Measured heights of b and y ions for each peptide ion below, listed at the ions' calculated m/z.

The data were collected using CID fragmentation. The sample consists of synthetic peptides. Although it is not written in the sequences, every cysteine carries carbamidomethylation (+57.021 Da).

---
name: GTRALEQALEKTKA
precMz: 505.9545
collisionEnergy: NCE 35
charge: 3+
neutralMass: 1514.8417
peaks:
  218.15: 78  # y2
  224.15: 47  # y4++
  250.15: 16  # b5++
  288.67: 31  # y5++
  315.18: 140  # b3
  319.20: 125  # y3
  345.21: 406  # y6++
  378.70: 297  # b7++
  380.73: 172  # y7++
  386.21: 156  # b4
  414.22: 640  # b8++
  444.76: 375  # y8++
  447.29: 780  # y4
  470.76: 999  # b9++
  499.30: 468  # b5
  535.29: 94  # b10++
  565.82: 62  # y10++
  576.34: 859  # y5
  599.33: 109  # b11++
  601.34: 515  # y11++
  628.34: 702  # b6
  649.86: 468  # b12++
  679.39: 94  # y12++
  689.42: 671  # y6
  713.90: 937  # b13++
  729.92: 62  # y13++
  756.40: 390  # b7
  760.46: 421  # y7
  827.44: 796  # b8
  888.51: 31  # y8
  940.52: 78  # b9
  1069.56: 94  # b10
  1197.66: 16  # b11

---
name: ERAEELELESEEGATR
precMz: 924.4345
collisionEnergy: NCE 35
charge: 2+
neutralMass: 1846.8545
peaks:
  276.17: 83  # y2
  404.23: 125  # y4
  486.23: 62  # b4
  496.24: 42  # y9++
  533.27: 104  # y5
  550.27: 42  # b9++
  593.78: 42  # b10++
  615.27: 125  # b5
  658.30: 42  # b11++
  662.31: 42  # y6
  681.82: 62  # y12++
  728.36: 104  # b6
  746.34: 62  # y13++
  749.34: 291  # y7
  751.34: 21  # b13++
  786.85: 166  # b14++
  837.38: 42  # b15++
  857.40: 208  # b7
  859.91: 999  # y15++
  878.39: 208  # y8
  970.48: 42  # b8
  991.47: 208  # y9
  1099.53: 187  # b9
  1120.51: 83  # y10
  1186.56: 42  # b10
  1233.60: 187  # y11
  1315.60: 104  # b11
  1362.64: 125  # y12
  1444.64: 166  # b12
  1491.68: 42  # y13
  1501.67: 21  # b13
  1562.72: 62  # y14
  1572.70: 208  # b14
  1673.75: 62  # b15

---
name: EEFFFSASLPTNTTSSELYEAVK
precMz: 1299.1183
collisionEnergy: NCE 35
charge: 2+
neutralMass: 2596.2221
peaks:
  858.37: 20  # b7
  938.48: 20  # y8
  945.40: 10  # b8
  1023.01: 80  # y19++
  1025.52: 20  # y9
  1058.48: 50  # b9
  1126.56: 30  # y10
  1227.61: 30  # y11
  1341.65: 20  # y12
  1442.70: 10  # y13
  1539.75: 999  # y14
  1652.84: 90  # y15
  1739.87: 100  # y16
  1810.91: 30  # y17
  1897.94: 40  # y18

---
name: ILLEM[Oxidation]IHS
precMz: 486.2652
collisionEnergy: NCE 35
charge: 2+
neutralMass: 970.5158
peaks:
  227.18: 370  # b2
  243.11: 40  # y2
  340.26: 70  # b3
  356.19: 60  # y3
  373.18: 180  # y6++
  429.72: 140  # y7++
  433.74: 60  # b7++
  469.30: 70  # b4
  503.23: 60  # y4
  616.34: 50  # b5
  632.27: 170  # y5
  729.42: 20  # b6
  745.35: 999  # y6
  858.44: 80  # y7

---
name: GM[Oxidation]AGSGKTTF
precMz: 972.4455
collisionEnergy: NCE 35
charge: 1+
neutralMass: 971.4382
peaks:
  333.12: 30  # b4
  368.18: 20  # y3
  420.15: 90  # b5
  477.18: 130  # b6
  496.28: 160  # y4
  553.30: 280  # y5
  605.27: 659  # b7
  640.33: 190  # y6
  697.35: 350  # y7
  706.32: 859  # b8
  768.39: 709  # y8
  807.37: 999  # b9
  915.42: 20  # y9